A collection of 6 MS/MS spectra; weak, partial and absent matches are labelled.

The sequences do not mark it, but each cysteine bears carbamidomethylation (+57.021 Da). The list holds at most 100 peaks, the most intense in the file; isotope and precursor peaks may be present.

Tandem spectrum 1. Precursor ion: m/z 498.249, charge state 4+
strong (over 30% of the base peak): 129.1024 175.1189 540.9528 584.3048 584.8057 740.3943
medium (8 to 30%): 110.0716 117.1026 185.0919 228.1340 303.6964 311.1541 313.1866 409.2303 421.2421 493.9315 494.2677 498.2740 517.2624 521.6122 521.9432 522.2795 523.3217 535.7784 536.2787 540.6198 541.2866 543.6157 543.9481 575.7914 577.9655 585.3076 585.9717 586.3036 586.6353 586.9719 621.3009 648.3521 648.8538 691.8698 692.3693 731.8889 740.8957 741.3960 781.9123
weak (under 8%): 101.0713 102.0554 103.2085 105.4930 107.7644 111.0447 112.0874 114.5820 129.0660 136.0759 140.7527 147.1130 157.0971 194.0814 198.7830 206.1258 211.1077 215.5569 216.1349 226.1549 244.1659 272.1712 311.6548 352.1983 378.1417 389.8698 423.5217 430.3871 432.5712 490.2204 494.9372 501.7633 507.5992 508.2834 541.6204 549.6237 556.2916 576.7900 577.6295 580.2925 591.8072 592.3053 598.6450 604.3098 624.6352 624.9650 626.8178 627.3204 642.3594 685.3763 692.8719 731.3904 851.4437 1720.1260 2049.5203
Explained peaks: no ion series assigned
Candidates, best first: not identified
Observed mass: 1988.967 Da

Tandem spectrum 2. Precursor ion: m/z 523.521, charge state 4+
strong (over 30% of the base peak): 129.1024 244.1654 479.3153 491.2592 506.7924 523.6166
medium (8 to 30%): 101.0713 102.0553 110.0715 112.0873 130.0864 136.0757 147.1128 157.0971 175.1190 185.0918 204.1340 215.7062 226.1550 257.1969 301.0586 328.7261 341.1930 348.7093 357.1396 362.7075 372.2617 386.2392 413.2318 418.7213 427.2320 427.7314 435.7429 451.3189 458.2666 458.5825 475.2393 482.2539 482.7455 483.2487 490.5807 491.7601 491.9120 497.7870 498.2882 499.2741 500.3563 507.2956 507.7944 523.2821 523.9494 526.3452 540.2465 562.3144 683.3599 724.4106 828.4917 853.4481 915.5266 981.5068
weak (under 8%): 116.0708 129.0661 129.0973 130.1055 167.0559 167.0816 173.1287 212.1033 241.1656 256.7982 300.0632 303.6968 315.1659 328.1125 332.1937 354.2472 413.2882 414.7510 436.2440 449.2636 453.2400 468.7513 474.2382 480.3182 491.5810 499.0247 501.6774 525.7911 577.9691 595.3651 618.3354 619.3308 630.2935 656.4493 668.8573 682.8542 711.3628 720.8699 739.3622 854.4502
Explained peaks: no ion series assigned
Candidates, best first: unknown
Observed mass: 2090.055 Da

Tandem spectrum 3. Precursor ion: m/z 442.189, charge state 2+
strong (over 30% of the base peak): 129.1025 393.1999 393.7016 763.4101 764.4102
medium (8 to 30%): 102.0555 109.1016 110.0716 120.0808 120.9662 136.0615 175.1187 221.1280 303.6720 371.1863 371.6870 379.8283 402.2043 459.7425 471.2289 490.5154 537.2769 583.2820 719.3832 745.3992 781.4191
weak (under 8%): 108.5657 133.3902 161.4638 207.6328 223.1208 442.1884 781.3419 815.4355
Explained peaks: no ion series assigned
Candidates, best first: not identified
Observed mass: 882.363 Da

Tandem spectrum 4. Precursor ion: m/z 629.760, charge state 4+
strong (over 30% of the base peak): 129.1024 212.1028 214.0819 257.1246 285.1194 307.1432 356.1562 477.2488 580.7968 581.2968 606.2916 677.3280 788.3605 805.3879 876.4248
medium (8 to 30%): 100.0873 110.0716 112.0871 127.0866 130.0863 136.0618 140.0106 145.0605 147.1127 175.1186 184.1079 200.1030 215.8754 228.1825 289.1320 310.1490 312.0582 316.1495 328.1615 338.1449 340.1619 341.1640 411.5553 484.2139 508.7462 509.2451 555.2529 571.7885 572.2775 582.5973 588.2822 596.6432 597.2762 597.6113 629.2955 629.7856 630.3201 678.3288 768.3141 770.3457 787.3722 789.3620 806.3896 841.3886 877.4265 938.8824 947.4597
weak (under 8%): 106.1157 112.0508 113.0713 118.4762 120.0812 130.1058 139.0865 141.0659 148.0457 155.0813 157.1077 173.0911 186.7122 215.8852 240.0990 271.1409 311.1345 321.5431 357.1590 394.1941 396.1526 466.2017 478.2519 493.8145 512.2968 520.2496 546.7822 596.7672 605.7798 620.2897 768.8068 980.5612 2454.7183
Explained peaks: no ion series assigned
Candidates, best first: unknown
Observed mass: 2515.011 Da

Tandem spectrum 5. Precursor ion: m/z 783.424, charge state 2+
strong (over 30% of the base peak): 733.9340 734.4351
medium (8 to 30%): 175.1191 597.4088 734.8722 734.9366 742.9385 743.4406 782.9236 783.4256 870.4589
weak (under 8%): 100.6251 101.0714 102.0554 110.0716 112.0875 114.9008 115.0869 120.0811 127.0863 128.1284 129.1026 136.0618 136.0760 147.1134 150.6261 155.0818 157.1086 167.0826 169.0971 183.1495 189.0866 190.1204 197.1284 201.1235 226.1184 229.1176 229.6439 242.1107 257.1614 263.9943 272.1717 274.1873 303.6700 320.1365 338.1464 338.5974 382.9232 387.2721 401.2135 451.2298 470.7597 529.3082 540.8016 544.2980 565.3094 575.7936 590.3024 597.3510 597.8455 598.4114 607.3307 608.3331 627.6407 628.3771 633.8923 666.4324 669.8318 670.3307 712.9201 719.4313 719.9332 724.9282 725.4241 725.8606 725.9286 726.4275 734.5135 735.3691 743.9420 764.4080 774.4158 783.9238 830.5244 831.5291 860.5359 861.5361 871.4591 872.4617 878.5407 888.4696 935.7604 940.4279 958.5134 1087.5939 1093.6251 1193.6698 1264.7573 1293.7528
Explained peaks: no ion series assigned
Candidates, best first: no reliable match
Observed mass: 1564.833 Da

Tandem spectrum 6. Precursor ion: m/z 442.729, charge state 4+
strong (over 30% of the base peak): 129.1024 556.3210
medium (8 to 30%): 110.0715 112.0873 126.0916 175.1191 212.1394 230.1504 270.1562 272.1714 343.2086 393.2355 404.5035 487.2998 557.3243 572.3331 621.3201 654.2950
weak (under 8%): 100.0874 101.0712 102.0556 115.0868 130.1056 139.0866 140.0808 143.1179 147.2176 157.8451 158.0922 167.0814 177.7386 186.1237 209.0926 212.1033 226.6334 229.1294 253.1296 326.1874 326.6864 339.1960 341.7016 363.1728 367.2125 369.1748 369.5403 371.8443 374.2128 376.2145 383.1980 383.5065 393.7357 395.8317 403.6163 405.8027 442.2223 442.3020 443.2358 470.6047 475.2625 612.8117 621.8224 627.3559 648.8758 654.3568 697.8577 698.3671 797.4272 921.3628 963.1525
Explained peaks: no ion series assigned
Candidates, best first: none found
Observed mass: 1766.887 Da

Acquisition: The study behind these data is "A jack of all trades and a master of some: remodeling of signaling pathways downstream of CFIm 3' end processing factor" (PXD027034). The sample material stems from Homo sapiens. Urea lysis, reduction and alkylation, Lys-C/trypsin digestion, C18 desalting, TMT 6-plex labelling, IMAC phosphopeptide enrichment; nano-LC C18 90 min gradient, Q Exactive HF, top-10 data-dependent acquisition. Mass spectrometer used: Q Exactive HF.